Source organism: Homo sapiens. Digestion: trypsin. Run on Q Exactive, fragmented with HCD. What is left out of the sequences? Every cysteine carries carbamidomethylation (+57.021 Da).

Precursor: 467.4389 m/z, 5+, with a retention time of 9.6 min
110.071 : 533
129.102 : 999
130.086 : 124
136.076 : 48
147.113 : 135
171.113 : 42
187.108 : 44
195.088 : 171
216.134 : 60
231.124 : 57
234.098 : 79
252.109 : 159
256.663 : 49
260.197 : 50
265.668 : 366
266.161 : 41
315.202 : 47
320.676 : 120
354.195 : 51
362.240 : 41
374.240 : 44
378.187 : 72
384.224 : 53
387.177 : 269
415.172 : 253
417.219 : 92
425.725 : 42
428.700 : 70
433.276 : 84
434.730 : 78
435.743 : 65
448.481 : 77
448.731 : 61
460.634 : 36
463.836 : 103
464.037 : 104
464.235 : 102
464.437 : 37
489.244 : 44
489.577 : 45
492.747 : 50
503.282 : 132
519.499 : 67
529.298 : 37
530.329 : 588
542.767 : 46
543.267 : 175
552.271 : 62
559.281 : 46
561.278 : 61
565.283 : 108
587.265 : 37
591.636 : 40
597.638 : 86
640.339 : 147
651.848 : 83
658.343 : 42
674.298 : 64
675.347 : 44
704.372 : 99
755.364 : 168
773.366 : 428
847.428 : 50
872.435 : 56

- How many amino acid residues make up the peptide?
  It contains 20 residues.

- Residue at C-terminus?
  That is lysine (K).

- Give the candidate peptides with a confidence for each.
  HGGYKPTDKHKTDLN(+0.98)HENLK 0.99

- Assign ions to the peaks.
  {"129.102": "y(1)-18", "110.071": "H immonium", "387.177": "a(4)", "415.172": "b(4)", "543.267": "b(5)", "195.088": "b(2)", "755.364": "y(6)", "252.109": "b(3)", "640.339": "y(5)", "147.113": "y(1)", "503.282": "y(4)", "130.086": "y(1)-17", "320.676": "y(5)^2", "565.283": "b(15)^3", "464.037": "precursor-17^5", "463.836": "precursor-18^5", "464.235": "precursor-17^5 isotope", "417.219": "b(11)^3", "597.638": "y(15)^3", "234.098": "b(3)-18", "434.730": "y(7)^2", "378.187": "y(6)^2", "428.700": "b(8)^2", "552.271": "b(10)-18^2", "561.278": "b(10)^2", "492.747": "b(9)^2", "260.197": "y(2)", "136.076": "Y immonium", "542.767": "y(9)^2", "489.577": "b(13)^3 isotope", "489.244": "b(13)^3", "374.240": "y(3)", "675.347": "y(11)^2", "425.725": "y(7)-18^2", "266.161": "KH internal", "464.437": "precursor-17^5 2nd isotope"}

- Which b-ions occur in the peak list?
  b2, b3, b4, b5, b8, b9, b10, b11, b13 and b15.

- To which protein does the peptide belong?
  Creatine kinase M-type (CKM, P06732), residues 97 to 116.

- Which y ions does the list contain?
  y1, y2, y3, y4, y5, y6, y7, y9, y11 and y15.

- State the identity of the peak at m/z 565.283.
  m/z 565.283 is identified as b(15)^3, representing the first 15 residues (HGGYKPTDKHKTDLN), charge 3+.